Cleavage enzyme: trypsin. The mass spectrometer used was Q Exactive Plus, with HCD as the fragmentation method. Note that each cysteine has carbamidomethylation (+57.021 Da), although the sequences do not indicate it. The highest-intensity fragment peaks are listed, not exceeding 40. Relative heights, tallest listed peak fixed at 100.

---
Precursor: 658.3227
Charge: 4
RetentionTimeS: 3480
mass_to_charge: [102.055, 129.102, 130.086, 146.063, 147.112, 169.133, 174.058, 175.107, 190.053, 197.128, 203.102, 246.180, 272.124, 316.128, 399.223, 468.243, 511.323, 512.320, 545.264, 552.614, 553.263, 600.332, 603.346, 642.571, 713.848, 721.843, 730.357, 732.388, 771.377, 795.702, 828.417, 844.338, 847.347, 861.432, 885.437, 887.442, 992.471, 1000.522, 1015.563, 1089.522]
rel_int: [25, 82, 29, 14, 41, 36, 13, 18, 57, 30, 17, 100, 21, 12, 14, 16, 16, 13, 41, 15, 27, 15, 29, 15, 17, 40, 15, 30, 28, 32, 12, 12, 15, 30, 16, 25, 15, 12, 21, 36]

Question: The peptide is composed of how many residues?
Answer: Its length is 24 residues.

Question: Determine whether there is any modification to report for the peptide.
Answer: Yes. To be listed: acetylation on the N-terminus and oxidation on M1.

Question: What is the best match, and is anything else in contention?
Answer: (ac)-M(ox)EDDKVAKPVVGDVPMEEGGKDVK - very strong

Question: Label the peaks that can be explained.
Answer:
mz,ion
246.180,y2
129.102,y1-18
190.053,b1
147.112,y1
545.264,y10^2
721.843,b13^2
1089.522,y10
169.133,internal-PV-28
795.702,b22^3
197.128,internal-PV
732.388,y7
861.432,y8
130.086,y1-17
603.346,y6
771.377,b14^2
102.055,E immonium
272.124,internal-VGD
468.243,internal-PVVGD
847.347,b7
552.614,y16^3
730.357,y14^2
992.471,y9
828.417,y16^2

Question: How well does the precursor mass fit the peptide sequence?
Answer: Calculation gives m/z 658.3227, hence an error of +0.1 ppm.

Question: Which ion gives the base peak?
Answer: What appears at m/z 246.180 is y2, namely the last 2 residues (VK), charge 1+.